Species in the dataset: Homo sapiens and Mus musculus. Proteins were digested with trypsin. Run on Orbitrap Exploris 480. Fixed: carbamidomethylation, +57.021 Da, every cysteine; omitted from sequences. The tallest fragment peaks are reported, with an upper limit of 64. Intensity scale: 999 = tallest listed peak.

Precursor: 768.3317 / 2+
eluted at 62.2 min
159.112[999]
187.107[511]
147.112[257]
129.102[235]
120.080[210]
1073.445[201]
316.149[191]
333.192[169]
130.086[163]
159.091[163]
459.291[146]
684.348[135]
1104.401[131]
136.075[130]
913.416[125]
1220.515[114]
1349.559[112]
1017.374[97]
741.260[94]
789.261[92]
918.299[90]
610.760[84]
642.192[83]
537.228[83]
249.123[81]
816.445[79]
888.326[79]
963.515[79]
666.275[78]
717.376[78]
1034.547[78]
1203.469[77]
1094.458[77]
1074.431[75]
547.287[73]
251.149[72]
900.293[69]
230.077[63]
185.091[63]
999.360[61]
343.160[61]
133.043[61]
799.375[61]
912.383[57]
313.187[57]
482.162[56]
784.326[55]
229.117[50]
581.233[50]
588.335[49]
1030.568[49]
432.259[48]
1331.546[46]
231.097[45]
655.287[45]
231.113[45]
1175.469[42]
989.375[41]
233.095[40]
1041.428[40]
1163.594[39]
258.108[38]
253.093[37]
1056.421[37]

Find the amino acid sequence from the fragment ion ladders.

With a charge of 2+, the precursor at m/z 768.3317 amounts to 1534.649 Da as a neutral molecule.

y ions: C-terminus first, starting mass water plus a proton (19.018):
y1 147.112: +128.094 = K
y2 333.192: +186.080 = W
y3 432.259: +99.067 = V
y4 547.287: +115.028 = D
y5 684.348: +137.061 = H
y6 799.375: +115.027 = D
y7 913.416: +114.041 = N
y8 1073.445: +160.029 = C(+57.02)
y9 1220.515: +147.070 = F
y10 1349.559: +129.044 = E
Final y -> MH+: 186.10 = a gap, perhaps W, or S + V

Beginning at a proton (1.007), read the b ions from the N-terminus:
b2 187.107: +186.100 = a gap, perhaps S + V
b3 316.149: +129.042 = E
b(n) 989.375: +673.226 = an open gap
b(n) 1104.401: +115.026 = D
b(n) 1203.469: +99.068 = V
From the final b ion to the full peptide (MH+, water subtracted): 314.18 = a gap, perhaps K + W

Sequence with mass gaps: {186.100}EFCNDHDVWK.

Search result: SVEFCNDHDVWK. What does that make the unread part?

The gap of 186.100 is SV, calculated 186.100.
Its calculated mass is 1534.651 Da, and the precursor gives 1534.649.

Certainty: near certain, 99%
Annotated peaks: [(120.080, "imm(F)"), (129.102, "y1-H2O"), (130.086, "y1-NH3"), (133.043, "imm(C(cam))"), (147.112, "y1"), (159.091, "imm(W)"), (159.112, "a2"), (187.107, "b2"), (229.117, "internal-VE"), (230.077, "internal-ND"), (253.093, "internal-DH"), (316.149, "b3"), (333.192, "y2"), (432.259, "y3"), (482.162, "internal-NDHD"), (537.228, "y8++"), (547.287, "y4"), (610.760, "y9++"), (666.275, "y10-H2O++"), (684.348, "y5"), (799.375, "y6"), (913.416, "y7"), (989.375, "b8"), (1056.421, "y8-NH3"), (1073.445, "y8"), (1104.401, "b9"), (1203.469, "b10"), (1220.515, "y9"), (1331.546, "y10-H2O"), (1349.559, "y10")]